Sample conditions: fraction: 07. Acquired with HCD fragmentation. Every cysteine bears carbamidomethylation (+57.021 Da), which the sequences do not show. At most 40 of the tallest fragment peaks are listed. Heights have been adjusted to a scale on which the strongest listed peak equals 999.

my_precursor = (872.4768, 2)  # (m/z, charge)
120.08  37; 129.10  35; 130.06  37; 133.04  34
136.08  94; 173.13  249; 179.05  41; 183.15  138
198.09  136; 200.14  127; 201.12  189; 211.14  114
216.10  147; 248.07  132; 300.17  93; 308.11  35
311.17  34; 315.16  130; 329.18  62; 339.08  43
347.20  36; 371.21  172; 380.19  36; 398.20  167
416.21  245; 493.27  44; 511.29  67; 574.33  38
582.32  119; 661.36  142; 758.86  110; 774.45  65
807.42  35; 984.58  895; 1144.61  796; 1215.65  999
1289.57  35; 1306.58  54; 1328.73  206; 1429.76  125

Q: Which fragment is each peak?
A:
| m/z | ion |
|---|---|
| 347.20 | y3 |
| 574.33 | y5 |
| 661.36 | y6 |
| 774.45 | y7 |
| 984.58 | y9 |
| 1144.61 | y10 |
| 1215.65 | y11 |
| 1328.73 | y12 |
| 1429.76 | y13 |
| 201.12 | b2 |
| 315.16 | b3 |
| 416.21 | b4 |
| 398.20 | b4-H2O |
| 511.29 | b5-H2O |
| 582.32 | b6-H2O |
| 173.13 | a2 |
| 183.15 | PL-CO internal |
| 198.09 | NT-H2O internal |
| 211.14 | PL internal |
| 216.10 | NT internal |
| 311.17 | NTL-H2O internal |
| 329.18 | NTL internal |
| 133.04 | immonium C(cam) |

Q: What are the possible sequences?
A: TVNTLACPLLSNLATR (99%)

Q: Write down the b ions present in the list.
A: b2, b3 and b4.

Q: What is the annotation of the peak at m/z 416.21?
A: m/z 416.21 is labelled b4, which refers to the first 4 residues (TVNT), charge 1+.

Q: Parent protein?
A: Semaphorin-4B (SEMA4B, Q9NPR2), residues 605 to 620.

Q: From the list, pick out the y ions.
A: y3, y5, y6, y7, y9, y10, y11, y12 and y13.